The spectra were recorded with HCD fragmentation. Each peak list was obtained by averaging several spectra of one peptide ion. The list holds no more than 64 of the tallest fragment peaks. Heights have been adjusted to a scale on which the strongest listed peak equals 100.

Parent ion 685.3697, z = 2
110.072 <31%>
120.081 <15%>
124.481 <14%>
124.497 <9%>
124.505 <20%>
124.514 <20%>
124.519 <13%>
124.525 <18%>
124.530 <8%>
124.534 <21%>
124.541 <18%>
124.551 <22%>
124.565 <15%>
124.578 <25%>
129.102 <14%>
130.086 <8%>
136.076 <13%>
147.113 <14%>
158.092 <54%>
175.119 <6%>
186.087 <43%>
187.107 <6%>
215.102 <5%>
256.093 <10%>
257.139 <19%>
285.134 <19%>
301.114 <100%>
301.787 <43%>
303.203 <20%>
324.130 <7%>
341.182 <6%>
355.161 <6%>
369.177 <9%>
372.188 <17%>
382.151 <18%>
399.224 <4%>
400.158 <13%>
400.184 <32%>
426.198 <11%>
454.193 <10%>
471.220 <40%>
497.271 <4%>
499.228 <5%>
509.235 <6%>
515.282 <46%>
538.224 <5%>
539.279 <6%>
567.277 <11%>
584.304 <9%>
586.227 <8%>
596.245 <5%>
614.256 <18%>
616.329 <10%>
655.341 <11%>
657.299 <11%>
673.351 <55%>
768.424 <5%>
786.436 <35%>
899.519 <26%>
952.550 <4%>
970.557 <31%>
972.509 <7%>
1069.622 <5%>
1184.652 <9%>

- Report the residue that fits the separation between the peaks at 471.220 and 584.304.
  The two peaks differ by 113.084; this matches leucine or isoleucine (L/I), residue mass 113.084.

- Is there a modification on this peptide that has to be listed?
  Yes, it is modified: carbamidomethylation on the N-terminus.

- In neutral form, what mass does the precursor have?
  First m/z − 1.00728, then × 2: 1368.725 Da.

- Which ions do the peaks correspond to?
  147.113: y1+ | 303.203: y3+ | 515.282: y5+ | 616.329: y6+ | 673.351: y7+ | 786.436: y8+ | 899.519: y9+ | 970.557: y10+ | 1069.622: y11+ | 1184.652: y12+ | 186.087: b2+ | 301.114: b3+ | 400.184: b4+ | 471.220: b5+ | 584.304: b6+ | 129.102: y1-H2O+ | 130.086: y1-NH3+ | 497.271: y5-H2O+ | 655.341: y7-H2O+ | 768.424: y8-H2O+ | 952.550: y10-H2O+ | 158.092: a2+ | 372.188: a4+ | 187.107: internal-DV-CO | 215.102: internal-DV | 369.177: internal-PDGV | 399.224: internal-DVAL

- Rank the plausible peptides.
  {"[+57.0215]-GADVALIGTPDGVK": 0.99}